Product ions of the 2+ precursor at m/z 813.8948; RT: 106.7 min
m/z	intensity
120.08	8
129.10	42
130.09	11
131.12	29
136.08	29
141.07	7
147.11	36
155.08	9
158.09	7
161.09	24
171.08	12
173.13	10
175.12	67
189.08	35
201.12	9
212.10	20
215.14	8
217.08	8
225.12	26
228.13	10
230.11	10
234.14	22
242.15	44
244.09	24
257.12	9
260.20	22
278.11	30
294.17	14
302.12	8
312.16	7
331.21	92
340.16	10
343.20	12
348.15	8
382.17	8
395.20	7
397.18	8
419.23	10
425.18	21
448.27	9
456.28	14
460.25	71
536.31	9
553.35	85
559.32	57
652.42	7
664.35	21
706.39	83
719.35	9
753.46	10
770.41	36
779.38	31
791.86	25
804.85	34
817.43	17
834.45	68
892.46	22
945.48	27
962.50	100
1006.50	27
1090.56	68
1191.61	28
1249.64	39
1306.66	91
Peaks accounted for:
- y1 +K, 147.11
- y2 +S, 234.14
- y4 +TI, 448.27
- y6 +TD, 664.35
- y7 +D, 779.38
- y8 +L, 892.46
- y9 +N, 1006.50
- b2 +LQ, 242.15
- y1-H2O, 129.10
- y1-NH3, 130.09
- b2-NH3, 225.12
- Y immonium, 136.08
Interpretation: LQDTYNLDTDTISK
Conf.: firm, 99%
Alternative assignments: n/a
Chemical formula: C69H111N17O28 | Precursor error: -2.1 ppm | Protein: Prolyl 4-hydroxylase subunit alpha-1 (P4HA1, P13674) | Organism: Homo sapiens | Order not fixed by the main ion series: L1-Q2, D3-Y5, T9-D10, T11-I12

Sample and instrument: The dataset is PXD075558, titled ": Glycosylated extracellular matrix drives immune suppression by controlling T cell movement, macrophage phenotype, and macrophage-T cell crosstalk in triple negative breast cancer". Sample from Homo sapiens. For digestion, trypsin was used. MS used: Q Exactive.